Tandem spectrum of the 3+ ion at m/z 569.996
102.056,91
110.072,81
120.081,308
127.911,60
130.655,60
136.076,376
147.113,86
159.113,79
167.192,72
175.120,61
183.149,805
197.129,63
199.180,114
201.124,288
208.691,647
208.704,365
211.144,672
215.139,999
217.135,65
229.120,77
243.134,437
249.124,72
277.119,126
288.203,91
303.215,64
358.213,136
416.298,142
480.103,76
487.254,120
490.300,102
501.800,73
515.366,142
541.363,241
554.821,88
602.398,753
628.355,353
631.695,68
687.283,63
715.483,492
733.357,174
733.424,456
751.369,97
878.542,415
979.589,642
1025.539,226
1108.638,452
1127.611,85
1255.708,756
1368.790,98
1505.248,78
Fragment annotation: 147.113 -> y1 +K | 303.215 -> y2 +R | 416.298 -> y3 +L | 515.366 -> y4 +V | 602.398 -> y5 +S | 715.483 -> y6 +L | 878.542 -> y7 +Y | 979.589 -> y8 +T | 490.300 -> y8++ | 1108.638 -> y9 +E | 554.821 -> y9++ | 1255.708 -> y10 +F | 628.355 -> y10++ | 1368.790 -> y11 +L | 733.424 -> y12++ +P | 243.134 -> b2 +LE | 215.139 -> a2 | 183.149 -> internal PL-CO | 201.124 -> internal LS | 211.144 -> internal PL | 249.124 -> internal FE-CO | 277.119 -> internal FE | 358.213 -> internal PLF | 487.254 -> internal EPLF | 751.369 -> internal PLFETY | 102.056 -> immonium E | 120.081 -> immonium F | 136.076 -> immonium Y
Potential peptides: {"LEPLFETYLSVLRK": "secure, 99%"}
PTMs: none
Calculated mass: 1706.9607 Da
Explained intensity: 77%
Bonds covered: 12 of 13
Protein match: Keratin, type II cytoskeletal 4 (KRT4, P19013)
Protein positions: 184-197
Order not fixed by the main ion series: L1-E2

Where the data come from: Sampled organism(s): Homo sapiens. The technique used to fragment the peptides was HCD.